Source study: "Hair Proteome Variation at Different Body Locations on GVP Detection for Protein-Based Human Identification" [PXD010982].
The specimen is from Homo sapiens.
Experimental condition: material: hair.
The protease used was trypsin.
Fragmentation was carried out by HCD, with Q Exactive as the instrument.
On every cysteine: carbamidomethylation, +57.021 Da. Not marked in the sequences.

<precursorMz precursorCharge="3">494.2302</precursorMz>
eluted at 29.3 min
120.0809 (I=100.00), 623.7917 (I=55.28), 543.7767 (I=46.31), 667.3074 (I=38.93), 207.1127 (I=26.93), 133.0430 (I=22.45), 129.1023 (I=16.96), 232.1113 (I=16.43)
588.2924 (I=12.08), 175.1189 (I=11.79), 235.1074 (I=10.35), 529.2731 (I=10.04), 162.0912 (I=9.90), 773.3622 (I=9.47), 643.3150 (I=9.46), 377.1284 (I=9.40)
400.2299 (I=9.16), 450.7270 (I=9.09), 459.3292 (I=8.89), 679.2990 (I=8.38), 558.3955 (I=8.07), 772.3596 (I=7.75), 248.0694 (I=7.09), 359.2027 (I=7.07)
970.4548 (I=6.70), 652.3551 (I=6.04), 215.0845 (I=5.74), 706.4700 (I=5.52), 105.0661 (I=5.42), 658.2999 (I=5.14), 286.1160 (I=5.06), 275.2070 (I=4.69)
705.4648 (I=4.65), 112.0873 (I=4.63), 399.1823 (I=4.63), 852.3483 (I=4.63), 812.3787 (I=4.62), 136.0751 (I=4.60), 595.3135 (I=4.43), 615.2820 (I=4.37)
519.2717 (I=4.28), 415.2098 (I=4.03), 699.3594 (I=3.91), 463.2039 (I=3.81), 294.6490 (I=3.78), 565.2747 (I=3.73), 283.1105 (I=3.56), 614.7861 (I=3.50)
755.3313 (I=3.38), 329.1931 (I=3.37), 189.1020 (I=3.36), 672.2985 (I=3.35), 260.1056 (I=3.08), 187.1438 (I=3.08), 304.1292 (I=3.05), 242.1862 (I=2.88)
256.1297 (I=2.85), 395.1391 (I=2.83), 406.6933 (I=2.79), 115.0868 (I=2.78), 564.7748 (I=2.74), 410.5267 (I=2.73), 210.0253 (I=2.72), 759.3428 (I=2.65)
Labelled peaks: 175.1189 is y1, 359.2027 is y3, 415.2098 is y7^2, 450.7270 is y8^2, 543.7767 is y10^2, 623.7917 is y11^2, 667.3074 is y12^2, 235.1074 is b2, 395.1391 is b3, 652.3551 is y6-17, 812.3787 is y7-17, 406.6933 is y7-17^2, 970.4548 is y9-17, 614.7861 is y11-18^2, 615.2820 is y11-17^2, 658.2999 is y12-18^2, 377.1284 is b3-18, 207.1127 is a2, 232.1113 is internal CV-28, 248.0694 is internal SC, 260.1056 is internal CV, 112.0873 is Imm-R-17, 120.0809 is Imm-F, 133.0430 is Imm-C(cam)
Proposed sequence: FSCVSACGPRPSR (99%)
Formula: C60H97N21O19S2
Share of listed intensity explained: 65%
Bonds covered: 7 of 12
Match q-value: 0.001
Neutral mass: 1479.669 Da
Order not shown by the fragments: V4-S5, C7-R10, P11-S12